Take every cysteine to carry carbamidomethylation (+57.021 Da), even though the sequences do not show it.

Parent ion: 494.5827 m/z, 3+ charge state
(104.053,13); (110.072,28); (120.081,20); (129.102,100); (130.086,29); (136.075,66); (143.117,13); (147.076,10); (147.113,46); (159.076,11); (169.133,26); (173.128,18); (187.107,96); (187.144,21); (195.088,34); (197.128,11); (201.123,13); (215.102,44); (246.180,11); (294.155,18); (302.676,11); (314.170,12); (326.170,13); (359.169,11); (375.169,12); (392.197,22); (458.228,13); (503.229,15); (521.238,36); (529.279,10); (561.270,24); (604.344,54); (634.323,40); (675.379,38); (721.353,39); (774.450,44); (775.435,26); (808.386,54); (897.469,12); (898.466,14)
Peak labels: imm. M = 104.05 | y1-H2O+ = 129.10 | y1-NH3+ = 130.09 | y1+ = 147.11 | b3+ = 375.17 | y3+ = 392.20 | y4-H2O+ = 503.23 | y4+ = 521.24 | b5+ = 561.27 | y5+ = 634.32 | y6+ = 721.35 | y7+ = 808.39
Peptide: MKDVSISSLENMK (very strong, 99%)
Modifications: none; Elemental formula: C61H108N16O22S2; Monoisotopic mass: 1480.7266 Da; Precursor mass error: -0.2 ppm; Share of listed intensity explained: 38%; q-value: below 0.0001; Protein's organism: Bacillus atrophaeus; Observed mass: 1480.726 Da

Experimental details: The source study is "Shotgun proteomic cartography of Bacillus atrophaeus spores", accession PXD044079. The sample was obtained from Bacillus atrophaeus ATCC 9372. Sample details: strain: ATCC 9372; material: spores; extract: SDS-PAGE single band, trypsin digest. The enzyme used for digestion was trypsin. The data come from Q Exactive HF.